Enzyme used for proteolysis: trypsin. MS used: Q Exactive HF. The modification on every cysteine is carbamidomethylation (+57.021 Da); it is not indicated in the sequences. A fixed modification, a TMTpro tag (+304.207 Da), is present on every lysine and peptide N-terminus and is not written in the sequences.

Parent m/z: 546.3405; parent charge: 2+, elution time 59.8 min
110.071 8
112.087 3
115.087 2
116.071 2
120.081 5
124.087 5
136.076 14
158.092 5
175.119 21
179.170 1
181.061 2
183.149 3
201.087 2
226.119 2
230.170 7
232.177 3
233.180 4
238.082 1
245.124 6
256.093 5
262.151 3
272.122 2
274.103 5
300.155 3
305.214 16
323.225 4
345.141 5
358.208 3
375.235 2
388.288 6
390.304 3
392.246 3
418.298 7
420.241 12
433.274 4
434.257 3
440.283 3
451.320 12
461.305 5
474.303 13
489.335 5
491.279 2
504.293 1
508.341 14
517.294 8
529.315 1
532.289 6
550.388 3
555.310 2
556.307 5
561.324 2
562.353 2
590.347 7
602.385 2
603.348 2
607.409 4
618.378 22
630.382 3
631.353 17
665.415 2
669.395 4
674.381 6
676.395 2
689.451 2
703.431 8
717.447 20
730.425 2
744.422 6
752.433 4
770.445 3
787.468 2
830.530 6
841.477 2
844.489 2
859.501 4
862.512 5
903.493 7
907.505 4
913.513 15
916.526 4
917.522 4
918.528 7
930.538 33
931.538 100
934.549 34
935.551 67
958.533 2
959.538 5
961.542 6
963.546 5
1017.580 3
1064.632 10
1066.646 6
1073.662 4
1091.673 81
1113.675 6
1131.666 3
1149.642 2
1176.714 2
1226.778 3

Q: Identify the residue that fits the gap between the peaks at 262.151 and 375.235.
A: Difference 113.084, in line with leucine or isoleucine (L/I) (residue mass 113.084).

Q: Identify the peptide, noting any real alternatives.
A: LAEVLSR - 99%

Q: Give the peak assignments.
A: 175.119 is y1, 262.151 is y2, 375.235 is y3, 474.303 is y4, 603.348 is y5, 674.381 is y6, 418.298 is b1, 489.335 is b2, 618.378 is b3, 717.447 is b4, 830.530 is b5, 158.092 is y1-NH3, 245.124 is y2-NH3, 358.208 is y3-NH3, 390.304 is a1, 689.451 is a4, 1091.673 is precursor, 112.087 is imm R-NH3, 305.214 is cleaved tag